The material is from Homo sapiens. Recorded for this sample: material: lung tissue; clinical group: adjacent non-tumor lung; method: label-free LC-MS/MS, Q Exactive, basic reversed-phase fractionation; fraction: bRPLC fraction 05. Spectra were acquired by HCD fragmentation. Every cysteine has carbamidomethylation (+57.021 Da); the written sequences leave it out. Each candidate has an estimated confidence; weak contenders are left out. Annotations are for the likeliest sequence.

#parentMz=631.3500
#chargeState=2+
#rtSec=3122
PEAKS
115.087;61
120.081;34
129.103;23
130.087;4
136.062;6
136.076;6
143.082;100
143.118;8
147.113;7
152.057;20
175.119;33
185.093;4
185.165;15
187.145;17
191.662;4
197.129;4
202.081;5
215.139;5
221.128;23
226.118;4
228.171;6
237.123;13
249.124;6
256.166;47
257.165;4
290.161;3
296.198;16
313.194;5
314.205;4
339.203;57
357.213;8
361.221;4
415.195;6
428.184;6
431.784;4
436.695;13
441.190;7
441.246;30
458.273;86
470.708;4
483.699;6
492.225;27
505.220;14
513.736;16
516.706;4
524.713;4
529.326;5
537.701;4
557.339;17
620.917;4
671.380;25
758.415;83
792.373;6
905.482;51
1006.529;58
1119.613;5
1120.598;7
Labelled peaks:
- 175.119: y1
- 361.221: y3
- 458.273: y4
- 557.339: y5
- 671.380: y6
- 758.415: y7
- 905.482: y8
- 1006.529: y9
- 1119.613: y10
- 143.082: b1
- 256.166: b2
- 357.213: b3
- 257.165: y2-NH3
- 441.246: y4-NH3
- 339.203: b3-H2O
- 115.087: a1
- 228.171: a2
- 185.093: int. PS
- 187.145: int. IT-CO
- 197.129: int. VP
- 202.081: int. SN
- 215.139: int. IT
- 221.128: int. TF-CO
- 249.124: int. TF
- 120.081: imm. F
ID: (carb)-VITFSNVPSVR
Chance of being right: 99%
Alternatives: n/a
PTMs: carbamylation on the N-terminus
Monoisotopic mass: 1260.6826 Da
Error: +2.2 ppm
Intensity explained: 74%
Protein match: Collagen alpha-6(VI) chain (COL6A6, A6NMZ7)
Neutral mass: 1260.685 Da
Residues whose order the peaks leave open: S9-V10